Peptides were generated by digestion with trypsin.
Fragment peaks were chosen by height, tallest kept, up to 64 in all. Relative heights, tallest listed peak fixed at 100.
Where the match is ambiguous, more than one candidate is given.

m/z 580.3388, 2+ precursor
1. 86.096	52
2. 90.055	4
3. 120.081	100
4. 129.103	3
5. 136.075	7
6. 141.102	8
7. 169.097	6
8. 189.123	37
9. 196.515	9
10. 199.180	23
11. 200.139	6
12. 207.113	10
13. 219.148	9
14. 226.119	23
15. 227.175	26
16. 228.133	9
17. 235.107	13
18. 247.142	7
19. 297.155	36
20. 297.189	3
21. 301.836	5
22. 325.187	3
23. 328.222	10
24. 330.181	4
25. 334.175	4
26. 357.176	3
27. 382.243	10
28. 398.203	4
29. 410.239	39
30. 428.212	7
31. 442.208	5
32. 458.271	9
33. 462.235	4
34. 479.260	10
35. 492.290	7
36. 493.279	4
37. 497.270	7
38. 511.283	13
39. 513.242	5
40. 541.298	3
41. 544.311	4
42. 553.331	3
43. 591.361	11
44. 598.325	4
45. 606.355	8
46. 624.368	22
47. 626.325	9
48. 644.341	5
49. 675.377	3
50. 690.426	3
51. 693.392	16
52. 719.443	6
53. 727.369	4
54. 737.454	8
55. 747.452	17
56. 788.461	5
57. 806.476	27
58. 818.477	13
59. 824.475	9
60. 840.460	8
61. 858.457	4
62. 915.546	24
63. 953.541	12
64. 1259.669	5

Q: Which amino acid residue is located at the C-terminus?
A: Alanine (A)

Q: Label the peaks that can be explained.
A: 90.055: y1 +A, 189.123: y2 +V, 227.175: b2 +IL, 328.222: b3 +T, 553.331: b5 +PQ, 624.368: b6 +A, 737.454: b7 +L, 606.355: b6-18, 719.443: b7-18, 806.476: b8-18, 953.541: b9-18, 199.180: a2, 207.113: internal-SF-28, 219.148: internal-FV-28, 226.119: internal-PQ, 235.107: internal-SF, 247.142: internal-FV, 297.155: internal-PQA, 334.175: internal-SFV, 398.203: internal-TPQA, 410.239: internal-PQAL, 497.270: internal-PQALS, 644.341: internal-PQALSF, 86.096: L/I immonium, 120.081: F immonium

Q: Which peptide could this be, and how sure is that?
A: ILTPQALSFVA
Confidence: firm
Not ruled out: -